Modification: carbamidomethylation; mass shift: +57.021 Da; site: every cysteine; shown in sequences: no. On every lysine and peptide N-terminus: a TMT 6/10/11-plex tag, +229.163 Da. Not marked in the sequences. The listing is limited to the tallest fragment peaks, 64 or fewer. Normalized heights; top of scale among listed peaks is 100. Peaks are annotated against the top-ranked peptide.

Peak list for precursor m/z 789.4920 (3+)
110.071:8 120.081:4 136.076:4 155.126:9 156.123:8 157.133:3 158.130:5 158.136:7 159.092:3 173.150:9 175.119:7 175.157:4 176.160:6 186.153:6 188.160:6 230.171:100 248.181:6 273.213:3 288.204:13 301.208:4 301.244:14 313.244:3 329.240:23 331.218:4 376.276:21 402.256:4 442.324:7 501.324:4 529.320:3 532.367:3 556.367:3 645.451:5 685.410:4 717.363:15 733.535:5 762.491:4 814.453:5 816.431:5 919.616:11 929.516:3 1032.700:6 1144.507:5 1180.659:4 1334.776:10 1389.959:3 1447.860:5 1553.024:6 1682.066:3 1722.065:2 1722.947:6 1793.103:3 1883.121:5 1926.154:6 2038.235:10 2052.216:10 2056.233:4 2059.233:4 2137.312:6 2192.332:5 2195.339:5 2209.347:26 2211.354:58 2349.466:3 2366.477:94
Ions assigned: imm Y (136.076) | imm W (159.092) | cleaved tag (230.171) | a1+ (301.244) | b1+ (329.240) | y1+ (376.276) | b2+ (442.324) | b3+ (556.367) | b4+ (685.410) | y2+ (733.535) | b5+ (814.453) | y3+ (919.616) | y4+ (1032.700) | b7+ (1334.776) | y5+ (1389.959) | b8+ (1447.860) | y6+ (1553.024) | y7+ (1682.066) | y8-H2O+ (1793.103) | y10+ (2038.235) | parent+ (2366.477)
Shortlist:
- VINEEYKIWKK [99%]
Modified residues: only the fixed ones | Molecular formula: C101[13C]16H188N20[15N]4O26 | Calculated monoisotopic mass: 2365.4545 Da | Mass error: -0.1 ppm | Explained intensity: 52% | Bonds covered: 10 of 10 | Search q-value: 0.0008 | Precursor neutral mass: 2365.454 Da | Order taken from the database: none

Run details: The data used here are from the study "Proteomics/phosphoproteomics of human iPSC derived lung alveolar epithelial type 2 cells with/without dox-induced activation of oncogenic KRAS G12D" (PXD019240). The sample material stems from Homo sapiens. Sample conditions: strain: iPSC line with NKX2-1 GFP and SFTPC tdTomato reporters; material: iPSC-derived alveolar epithelial type 2 cells; genotype: doxycycline-inducible KRAS G12D in AAVS1; extract: whole proteome; tmt mix: doxycycline vs vehicle. Protease used: trypsin. For these measurements the instrument was Q Exactive HF-X. Fragments with a clear isotope pattern were recalculated as singly charged ions.